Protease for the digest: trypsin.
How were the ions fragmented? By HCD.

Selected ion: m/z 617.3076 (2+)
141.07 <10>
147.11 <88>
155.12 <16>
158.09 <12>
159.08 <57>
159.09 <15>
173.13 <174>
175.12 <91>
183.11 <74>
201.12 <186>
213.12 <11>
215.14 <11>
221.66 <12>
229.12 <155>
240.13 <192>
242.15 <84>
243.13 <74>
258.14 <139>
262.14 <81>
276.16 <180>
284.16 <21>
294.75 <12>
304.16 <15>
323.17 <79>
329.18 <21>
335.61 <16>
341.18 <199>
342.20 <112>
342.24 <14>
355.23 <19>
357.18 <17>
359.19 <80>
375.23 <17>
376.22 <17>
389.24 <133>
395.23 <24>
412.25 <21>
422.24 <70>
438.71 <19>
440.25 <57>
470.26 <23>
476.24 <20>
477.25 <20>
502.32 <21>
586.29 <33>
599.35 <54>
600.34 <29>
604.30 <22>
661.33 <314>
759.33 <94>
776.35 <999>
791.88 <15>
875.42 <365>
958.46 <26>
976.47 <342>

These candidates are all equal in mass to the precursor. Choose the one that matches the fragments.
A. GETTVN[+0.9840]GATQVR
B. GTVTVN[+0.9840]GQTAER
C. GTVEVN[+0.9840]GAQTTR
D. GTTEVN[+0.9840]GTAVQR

B.

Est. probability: 99%
Labelled peaks:
776.35,y7
875.42,y8
976.47,y9
661.33,y6
341.18,b4-H2O
240.13,b3-H2O
201.12,internal-TV
173.13,internal-TV-CO
258.14,b3
759.33,y7-NH3
175.12,y1
359.19,b4
183.11,internal-TV-H2O
440.25,b5-H2O
159.08,b2
586.29,y5-H2O
958.46,y9-H2O
604.30,y5
476.24,y4
304.16,y2
158.09,y1-NH3
141.07,b2-H2O